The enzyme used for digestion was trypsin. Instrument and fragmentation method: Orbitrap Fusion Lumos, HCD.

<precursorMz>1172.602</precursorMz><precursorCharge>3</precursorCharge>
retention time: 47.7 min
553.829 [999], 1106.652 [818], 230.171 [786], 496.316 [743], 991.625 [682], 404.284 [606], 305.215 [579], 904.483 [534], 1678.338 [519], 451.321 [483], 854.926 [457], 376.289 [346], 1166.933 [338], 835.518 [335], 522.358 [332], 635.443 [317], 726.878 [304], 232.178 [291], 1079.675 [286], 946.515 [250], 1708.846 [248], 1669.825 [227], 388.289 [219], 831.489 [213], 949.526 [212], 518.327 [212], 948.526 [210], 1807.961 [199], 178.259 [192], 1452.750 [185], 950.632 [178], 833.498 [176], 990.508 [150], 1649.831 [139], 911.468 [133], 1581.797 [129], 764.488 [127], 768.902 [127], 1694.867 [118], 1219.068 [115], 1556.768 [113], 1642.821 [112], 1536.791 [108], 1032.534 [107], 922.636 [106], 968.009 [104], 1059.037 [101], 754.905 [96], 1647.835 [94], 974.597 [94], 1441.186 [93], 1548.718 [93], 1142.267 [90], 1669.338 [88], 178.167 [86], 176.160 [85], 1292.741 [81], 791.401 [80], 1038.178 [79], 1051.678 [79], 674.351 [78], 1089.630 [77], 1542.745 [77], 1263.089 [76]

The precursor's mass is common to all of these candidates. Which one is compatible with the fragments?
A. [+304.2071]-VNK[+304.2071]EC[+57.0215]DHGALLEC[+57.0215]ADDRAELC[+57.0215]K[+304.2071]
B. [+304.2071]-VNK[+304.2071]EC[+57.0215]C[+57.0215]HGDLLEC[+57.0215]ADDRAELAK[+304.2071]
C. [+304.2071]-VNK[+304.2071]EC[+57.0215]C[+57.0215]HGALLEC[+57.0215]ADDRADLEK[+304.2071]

Final answer: B, [+304.2071]-VNK[+304.2071]EC[+57.0215]C[+57.0215]HGDLLEC[+57.0215]ADDRAELAK[+304.2071]. The b and y ions that match come to 7 for A, 33 for B and 11 for C.

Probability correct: 99%
Peak identities: 305.215 tag ion, 376.289 a1, 404.284 b1, 451.321 y1, 496.316 y6 2+, 518.327 b2, 522.358 y2, 553.829 y7 2+, 635.443 y3, 726.878 y10 2+, 764.488 y4, 768.902 b7 2+, 791.401 y11 2+, 835.518 y5, 854.926 b9 2+, 904.483 y13 2+, 911.468 b10 2+, 922.636 a3, 950.632 b3, 968.009 b11 2+, 974.597 y6-NH3, 990.508 y15 2+, 991.625 y6, 1032.534 b12 2+, 1038.178 y21 3+, 1051.678 a4, 1059.037 y16 2+, 1079.675 b4, 1089.630 y7-NH3, 1106.652 y7, 1166.933 parent-NH3 3+, 1219.068 y18 2+, 1263.089 b16 2+, 1441.186 b19 2+, 1452.750 y10, 1536.791 b7, 1556.768 y21 2+, 1581.797 y11, 1694.867 y12, 1708.846 b9, 1807.961 y13